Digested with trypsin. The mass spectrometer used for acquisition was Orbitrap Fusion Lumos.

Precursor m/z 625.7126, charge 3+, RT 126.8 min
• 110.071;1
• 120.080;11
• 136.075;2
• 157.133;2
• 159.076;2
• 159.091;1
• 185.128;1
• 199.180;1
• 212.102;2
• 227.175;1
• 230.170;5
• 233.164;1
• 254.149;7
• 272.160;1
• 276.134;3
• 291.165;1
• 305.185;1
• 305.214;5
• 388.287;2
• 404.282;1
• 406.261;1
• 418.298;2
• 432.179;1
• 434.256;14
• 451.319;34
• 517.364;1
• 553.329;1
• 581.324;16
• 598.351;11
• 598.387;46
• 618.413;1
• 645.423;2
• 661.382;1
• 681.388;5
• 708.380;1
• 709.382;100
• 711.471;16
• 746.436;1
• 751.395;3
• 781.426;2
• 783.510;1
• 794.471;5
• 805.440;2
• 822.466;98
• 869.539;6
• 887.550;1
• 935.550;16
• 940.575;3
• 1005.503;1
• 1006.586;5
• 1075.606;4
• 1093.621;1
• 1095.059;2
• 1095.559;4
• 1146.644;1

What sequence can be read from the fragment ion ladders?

With m/z 625.7126 and charge 3+, the precursor has a neutral mass of 1874.116 Da.

From the C-terminus, the y series, with water plus one proton (19.018) as its origin:
y1 451.319: +432.301 = K(+304.21)
y2 598.387: +147.068 = F
y3 711.471: +113.084 = L/I
y5 869.539: +158.068 = maybe A + S, or G + T; order not shown
y6 940.575: +71.036 = A
From the final y ion to the full peptide (MH+): 934.55 = an unread stretch

b ladder, read from the N-terminal end, beginning with a proton (1.007):
b1 434.256: +433.249 = E with the terminal +304.21
b2 581.324: +147.068 = F
b3 709.382: +128.058 = Q
b4 822.466: +113.084 = L/I
b5 935.550: +113.084 = L/I
b6 1006.586: +71.036 = A
b7 1093.621: +87.035 = S

The complement of y 711.471 lies 71.04 from b 1093.621: A

Peptide matched to the spectrum: (+304.21)-EFQLLASALFK(+304.21), computed mass 1874.116 Da. The masses do not tell L from I, so that choice is not read from the ladders.

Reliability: very high, 99%
Interpreted peaks: b3 709.382, b4 822.466, y2 598.387, y1 451.319, b5 935.550, y3 711.471, b2 581.324, b1 434.256, immonium F 120.080, int LAS-H2O 254.149, y5 869.539, a3 681.388, a4 794.471, b6 1006.586, tag ion 305.214, b7-H2O 1075.606, int FQ 276.134, y6 940.575, b4-NH3 805.440, int LA-CO 157.133, int AS 159.076, int LAS 272.160, int LA 185.128, b8-H2O 1146.644, int LL-CO 199.180, b7 1093.621, a1 406.261, a2 553.329, int LL 227.175